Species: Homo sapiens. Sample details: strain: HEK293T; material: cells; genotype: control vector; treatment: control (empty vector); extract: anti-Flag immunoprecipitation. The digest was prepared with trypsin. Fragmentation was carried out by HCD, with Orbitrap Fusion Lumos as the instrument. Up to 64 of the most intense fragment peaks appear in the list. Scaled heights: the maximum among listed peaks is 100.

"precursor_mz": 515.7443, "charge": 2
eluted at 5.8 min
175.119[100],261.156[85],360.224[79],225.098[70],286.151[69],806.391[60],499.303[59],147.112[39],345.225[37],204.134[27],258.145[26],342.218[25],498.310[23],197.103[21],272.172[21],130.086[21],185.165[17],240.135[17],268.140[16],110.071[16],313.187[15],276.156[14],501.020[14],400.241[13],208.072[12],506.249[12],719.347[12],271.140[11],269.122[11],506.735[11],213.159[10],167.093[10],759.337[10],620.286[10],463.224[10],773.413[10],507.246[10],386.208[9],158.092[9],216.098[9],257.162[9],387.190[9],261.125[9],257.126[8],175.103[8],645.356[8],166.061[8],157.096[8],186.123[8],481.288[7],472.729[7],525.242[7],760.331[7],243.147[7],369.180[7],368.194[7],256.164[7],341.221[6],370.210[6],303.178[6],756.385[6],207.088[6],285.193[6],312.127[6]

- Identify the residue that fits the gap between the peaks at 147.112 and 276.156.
  The gap amounts to 129.044; the matching residue is glutamate (E) at residue mass 129.043.

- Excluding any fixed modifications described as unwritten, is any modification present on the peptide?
  Negative.

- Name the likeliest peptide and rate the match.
  SHSVNTEEK (99%)

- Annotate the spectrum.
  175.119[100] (?),261.156[85] (?),360.224[79] (?),225.098[70] (b2),286.151[69] (?),806.391[60] (y7),499.303[59] (?),147.112[39] (y1),345.225[37] (?),204.134[27] (?),258.145[26] (y2-H2O),342.218[25] (?),498.310[23] (?),197.103[21] (a2),272.172[21] (?),130.086[21] (y1-NH3),185.165[17] (?),240.135[17] (?),268.140[16] (?),110.071[16] (immonium H),313.187[15] (?),276.156[14] (y2),501.020[14] (?),400.241[13] (?),208.072[12] (?),506.249[12] (y4),719.347[12] (y6),271.140[11] (?),269.122[11] (?),506.735[11] (p-H2O++),213.159[10] (?),167.093[10] (?),759.337[10] (?),620.286[10] (y5),463.224[10] (y8-H2O++),773.413[10] (?),507.246[10] (?),386.208[9] (?),158.092[9] (?),216.098[9] (?),257.162[9] (?),387.190[9] (y3-H2O),261.125[9] (?),257.126[8] (?),175.103[8] (?),645.356[8] (?),166.061[8] (?),157.096[8] (?),186.123[8] (?),481.288[7] (?),472.729[7] (?),525.242[7] (b5),760.331[7] (?),243.147[7] (?),369.180[7] (?),368.194[7] (?),256.164[7] (?),341.221[6] (?),370.210[6] (?),303.178[6] (?),756.385[6] (?),207.088[6] (b2-H2O),285.193[6] (?),312.127[6] (b3)

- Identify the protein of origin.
  Msx2-interacting protein (SPEN, Q96T58), residues 1150 to 1158.

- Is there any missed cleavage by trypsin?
  It has none.

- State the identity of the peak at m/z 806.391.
  The signal at m/z 806.391 is annotated y7: the last 7 residues (SVNTEEK), charge 1+.